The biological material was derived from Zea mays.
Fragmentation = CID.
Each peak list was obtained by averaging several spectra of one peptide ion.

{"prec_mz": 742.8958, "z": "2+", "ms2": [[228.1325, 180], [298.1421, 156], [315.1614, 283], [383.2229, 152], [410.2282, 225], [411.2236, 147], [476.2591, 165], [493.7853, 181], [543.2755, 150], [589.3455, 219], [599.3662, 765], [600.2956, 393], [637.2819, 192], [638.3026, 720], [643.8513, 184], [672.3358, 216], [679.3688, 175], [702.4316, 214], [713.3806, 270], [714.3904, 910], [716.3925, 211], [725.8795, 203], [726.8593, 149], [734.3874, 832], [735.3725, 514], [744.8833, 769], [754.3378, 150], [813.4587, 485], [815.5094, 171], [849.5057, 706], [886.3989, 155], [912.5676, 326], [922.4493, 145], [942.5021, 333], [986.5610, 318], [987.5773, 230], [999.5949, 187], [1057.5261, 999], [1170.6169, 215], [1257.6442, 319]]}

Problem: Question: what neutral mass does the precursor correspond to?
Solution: First m/z − 1.00728, then × 2: 1483.777 Da.

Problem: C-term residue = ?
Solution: Lysine, i.e. K.

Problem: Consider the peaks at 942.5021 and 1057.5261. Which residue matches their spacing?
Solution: The peaks are 115.0240 apart, matching aspartate (D) with residue mass 115.0269.

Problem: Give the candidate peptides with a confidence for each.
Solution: LNSLDEVDPELLK
ID confidence: 0.99

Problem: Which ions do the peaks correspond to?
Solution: 228.1325 is b2 | 298.1421 is b3-NH3 | 315.1614 is b3 | 410.2282 is b4-H2O | 411.2236 is b4-NH3 | 543.2755 is b5 | 599.3662 is y5 | 714.3904 is y6 | 734.3874 is precursor-NH3^2+ | 754.3378 is b7-NH3 | 813.4587 is y7 | 886.3989 is b8 | 942.5021 is y8 | 1057.5261 is y9 | 1170.6169 is y10 | 1257.6442 is y11

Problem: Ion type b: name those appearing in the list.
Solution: b2, b3, b5 and b8.

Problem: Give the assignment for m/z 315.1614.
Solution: Assignment for m/z 315.1614: b3, i.e. the first 3 residues (LNS), charge 1+.

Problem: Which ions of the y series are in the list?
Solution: y5, y6, y7, y8, y9, y10 and y11.